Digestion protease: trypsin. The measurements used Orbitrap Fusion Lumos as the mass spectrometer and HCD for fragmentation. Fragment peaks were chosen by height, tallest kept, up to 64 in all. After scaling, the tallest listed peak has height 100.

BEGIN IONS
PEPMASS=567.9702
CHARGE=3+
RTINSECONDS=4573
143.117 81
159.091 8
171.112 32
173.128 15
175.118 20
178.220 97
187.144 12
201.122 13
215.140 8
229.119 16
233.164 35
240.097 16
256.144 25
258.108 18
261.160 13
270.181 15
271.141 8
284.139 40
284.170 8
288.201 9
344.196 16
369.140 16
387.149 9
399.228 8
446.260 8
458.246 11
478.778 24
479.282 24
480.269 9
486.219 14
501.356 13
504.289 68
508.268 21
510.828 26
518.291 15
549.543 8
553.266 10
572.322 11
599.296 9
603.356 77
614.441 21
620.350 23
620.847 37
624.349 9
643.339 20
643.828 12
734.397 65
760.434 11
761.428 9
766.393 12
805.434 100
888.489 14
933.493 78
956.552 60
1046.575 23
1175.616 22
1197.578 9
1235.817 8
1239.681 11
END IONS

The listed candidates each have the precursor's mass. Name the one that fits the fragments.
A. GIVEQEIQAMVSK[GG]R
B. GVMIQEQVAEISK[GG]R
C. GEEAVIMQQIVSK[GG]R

Answer: A
Per candidate, the matched b and y ions number 12 for A, 2 for B and 6 for C.

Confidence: 99%
Assignments: 143.117 -> a2, 171.112 -> b2, 175.118 -> y1, 201.122 -> int. VE-CO, 229.119 -> int. VE, 240.097 -> int. EQ-H2O, 258.108 -> int. EQ, 270.181 -> b3, 369.140 -> int. EQE-H2O, 387.149 -> int. EQE, 399.228 -> b4, 458.246 -> y7-H2O++, 486.219 -> int. VEQE, 504.289 -> y3, 603.356 -> y4, 643.339 -> y10-H2O++, 643.828 -> y10-NH3++, 734.397 -> y5, 766.393 -> y12++, 805.434 -> y6, 933.493 -> y7, 1046.575 -> y8, 1175.616 -> y9